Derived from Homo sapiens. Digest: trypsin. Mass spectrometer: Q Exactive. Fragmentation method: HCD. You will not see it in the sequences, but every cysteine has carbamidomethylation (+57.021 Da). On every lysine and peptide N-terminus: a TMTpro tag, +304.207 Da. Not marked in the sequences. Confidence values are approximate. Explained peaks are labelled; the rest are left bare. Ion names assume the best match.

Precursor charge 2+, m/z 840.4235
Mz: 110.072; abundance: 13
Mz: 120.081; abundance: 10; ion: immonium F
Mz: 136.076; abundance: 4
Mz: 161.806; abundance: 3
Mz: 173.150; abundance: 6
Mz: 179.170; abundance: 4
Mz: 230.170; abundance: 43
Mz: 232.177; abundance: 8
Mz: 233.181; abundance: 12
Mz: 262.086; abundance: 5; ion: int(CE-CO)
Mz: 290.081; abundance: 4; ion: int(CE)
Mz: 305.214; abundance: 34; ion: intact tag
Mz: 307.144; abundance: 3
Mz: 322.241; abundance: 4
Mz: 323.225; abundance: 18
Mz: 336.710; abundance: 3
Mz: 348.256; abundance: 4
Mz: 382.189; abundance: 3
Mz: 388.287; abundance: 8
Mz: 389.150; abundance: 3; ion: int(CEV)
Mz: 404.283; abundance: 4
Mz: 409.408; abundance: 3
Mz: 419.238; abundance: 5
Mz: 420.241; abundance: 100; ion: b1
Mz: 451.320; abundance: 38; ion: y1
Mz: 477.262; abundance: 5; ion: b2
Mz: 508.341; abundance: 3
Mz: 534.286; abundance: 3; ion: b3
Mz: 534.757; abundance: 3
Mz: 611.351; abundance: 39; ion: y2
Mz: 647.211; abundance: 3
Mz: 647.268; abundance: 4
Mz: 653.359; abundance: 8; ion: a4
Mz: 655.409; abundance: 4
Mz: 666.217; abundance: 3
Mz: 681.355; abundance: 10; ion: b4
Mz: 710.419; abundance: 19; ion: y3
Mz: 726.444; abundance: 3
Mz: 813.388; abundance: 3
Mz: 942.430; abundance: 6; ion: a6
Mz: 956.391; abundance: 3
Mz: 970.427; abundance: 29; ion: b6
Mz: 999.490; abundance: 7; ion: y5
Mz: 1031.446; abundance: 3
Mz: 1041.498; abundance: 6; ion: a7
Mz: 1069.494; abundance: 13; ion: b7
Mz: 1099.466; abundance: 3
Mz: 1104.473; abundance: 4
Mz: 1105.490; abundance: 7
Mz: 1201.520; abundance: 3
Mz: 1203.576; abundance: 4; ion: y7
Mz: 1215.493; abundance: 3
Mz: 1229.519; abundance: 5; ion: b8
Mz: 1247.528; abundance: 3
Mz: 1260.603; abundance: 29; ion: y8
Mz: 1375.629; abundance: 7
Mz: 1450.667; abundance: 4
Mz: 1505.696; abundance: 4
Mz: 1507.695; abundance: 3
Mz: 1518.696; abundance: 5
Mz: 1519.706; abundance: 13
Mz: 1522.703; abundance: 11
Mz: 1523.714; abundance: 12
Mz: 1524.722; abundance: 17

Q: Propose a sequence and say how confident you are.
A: DGGFCEVCK 99%

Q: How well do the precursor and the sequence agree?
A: The expected m/z is 840.4225, making the error +1.2 ppm.

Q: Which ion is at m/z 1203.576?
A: Ion: y7. m/z: 1203.576. Corresponds to the last 7 residues (GFCEVCK), charge 1+.